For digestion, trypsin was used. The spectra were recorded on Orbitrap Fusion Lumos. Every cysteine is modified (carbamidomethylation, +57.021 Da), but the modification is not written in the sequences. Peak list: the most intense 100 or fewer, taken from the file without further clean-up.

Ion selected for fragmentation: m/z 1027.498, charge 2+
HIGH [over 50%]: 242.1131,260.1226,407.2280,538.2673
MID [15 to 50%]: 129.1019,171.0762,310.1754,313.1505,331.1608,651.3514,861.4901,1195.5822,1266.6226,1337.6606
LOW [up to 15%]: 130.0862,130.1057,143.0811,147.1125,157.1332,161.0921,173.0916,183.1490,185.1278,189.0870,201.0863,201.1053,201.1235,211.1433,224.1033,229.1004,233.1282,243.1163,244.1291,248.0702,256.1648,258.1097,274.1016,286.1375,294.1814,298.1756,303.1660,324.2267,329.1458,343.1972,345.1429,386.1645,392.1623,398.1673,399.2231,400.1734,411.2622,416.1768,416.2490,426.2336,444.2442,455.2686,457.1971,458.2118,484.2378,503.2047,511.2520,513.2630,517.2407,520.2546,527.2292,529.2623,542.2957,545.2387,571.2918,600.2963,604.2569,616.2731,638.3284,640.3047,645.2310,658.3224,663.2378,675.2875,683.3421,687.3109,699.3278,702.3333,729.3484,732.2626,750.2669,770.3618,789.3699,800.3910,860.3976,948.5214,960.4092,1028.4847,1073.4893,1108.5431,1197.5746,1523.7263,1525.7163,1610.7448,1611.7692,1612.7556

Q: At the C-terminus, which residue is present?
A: K, that is, lysine.

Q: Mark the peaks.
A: y1 +K at 147.1125; y2 +Y at 310.1754; y3 +P at 407.2280; y4 +M at 538.2673; y5 +I at 651.3514; y7 +PI at 861.4901; y8 +S at 948.5214; y9 +C at 1108.5431; y10 +S at 1195.5822; y11 +A at 1266.6226; y12 +A at 1337.6606; y14 +GE at 1523.7263; y15 +S at 1610.7448; b2 +ST at 189.0870; b3 +A at 260.1226; b4 +A at 331.1608; b5 +L at 444.2442; y1-18 at 129.1019; y1-17 at 130.0862; y4-18 at 520.2546; b2-18 at 171.0762; b3-18 at 242.1131; b4-18 at 313.1505; b5-18 at 426.2336; b6-18 at 513.2630; b8-18 at 699.3278; b9-18 at 770.3618; a2 at 161.0921; a4 at 303.1660; a5 at 416.2490; internal AA at 143.0811; internal AL-28 at 157.1332; internal TA at 173.0916; internal PI-28 at 183.1490; internal AL at 185.1278; internal EA at 201.0863; internal MP-28 at 201.1053; internal LS at 201.1235; internal PI at 211.1433; internal MP at 229.1004; internal TAA at 244.1291; internal SC at 248.0702; internal AAL at 256.1648; internal GEA at 258.1097; internal SGE at 274.1016; internal SPI at 298.1756; internal PII at 324.2267; internal GEAA at 329.1458; internal AALS at 343.1972; internal MPY at 392.1623; internal SPII at 411.2622; internal PIIM at 455.2686; y1-18+i at 130.1057; b3-18+i at 243.1163

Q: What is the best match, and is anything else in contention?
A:
1) STAALSGEAASCSPIIMPYK - 99%